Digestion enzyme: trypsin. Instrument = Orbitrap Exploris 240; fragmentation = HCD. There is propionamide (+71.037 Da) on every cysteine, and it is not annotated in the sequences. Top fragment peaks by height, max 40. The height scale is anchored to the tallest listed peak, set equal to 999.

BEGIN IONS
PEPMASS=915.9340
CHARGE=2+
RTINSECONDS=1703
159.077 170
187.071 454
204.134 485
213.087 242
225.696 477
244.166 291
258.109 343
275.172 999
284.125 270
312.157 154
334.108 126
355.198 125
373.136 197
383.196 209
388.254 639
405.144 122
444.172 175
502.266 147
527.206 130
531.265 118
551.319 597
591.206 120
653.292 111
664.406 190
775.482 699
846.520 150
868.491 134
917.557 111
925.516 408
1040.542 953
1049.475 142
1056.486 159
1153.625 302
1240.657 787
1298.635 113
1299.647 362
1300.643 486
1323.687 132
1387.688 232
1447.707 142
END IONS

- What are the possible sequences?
  GEADAM[Oxidation]SLDGGFIYIAGK
Estimated probability: 0.99

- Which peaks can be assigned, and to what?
  y2 at 204.134; y3 at 275.172; y4 at 388.254; y5 at 551.319; y6 at 664.406; y8 at 868.491; y9 at 925.516; y10 at 1040.542; y11 at 1153.625; y12 at 1240.657; y13 at 1387.688; b2 at 187.071; b3 at 258.109; b4 at 373.136; b5 at 444.172; b6 at 591.206; y13-CH4SO at 1323.687; b6-CH4SO at 527.206; a2 at 159.077; DAM[Oxidation] internal at 334.108; ADAM[Oxidation] internal at 405.144

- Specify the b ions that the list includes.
  b2, b3, b4, b5 and b6.

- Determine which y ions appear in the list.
  y2, y3, y4, y5, y6, y8, y9, y10, y11, y12 and y13.